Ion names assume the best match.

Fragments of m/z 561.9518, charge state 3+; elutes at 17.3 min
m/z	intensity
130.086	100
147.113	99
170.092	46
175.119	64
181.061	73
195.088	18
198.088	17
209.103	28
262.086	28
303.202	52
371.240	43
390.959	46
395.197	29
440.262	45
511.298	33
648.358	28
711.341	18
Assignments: 147.113 y_1 +K, 303.202 y_3 +GV, 440.262 y_4 +H, 511.298 y_5 +A, 648.358 y_6 +H, 262.086 b_2 +NM(ox), 130.086 y_1-NH3, 198.088 b_2-CH4SO, 195.088 int(HG), 209.103 int(HA)
First choice: NM(ox)ASRPYSIHAHGVK
Match confidence: 0.90
Modifications: oxidation on M2; Calculated mass: 1682.8311 Da; Error: +1.5 ppm; Explained intensity: 58%; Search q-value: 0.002; Taxon: Equus caballus; Order not fixed by the main ion series: N1-M2, A3-I9, G13-V14

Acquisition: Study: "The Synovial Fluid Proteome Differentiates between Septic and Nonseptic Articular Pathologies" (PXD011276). The material is from Equus caballus. Conditions of this sample: material: synovial fluid; health: osteochondrosis; extract: ProteoMiner low-abundance protein enrichment, on-bead tryptic digest. Proteolysis was carried out with trypsin. The instrument used was Q Exactive.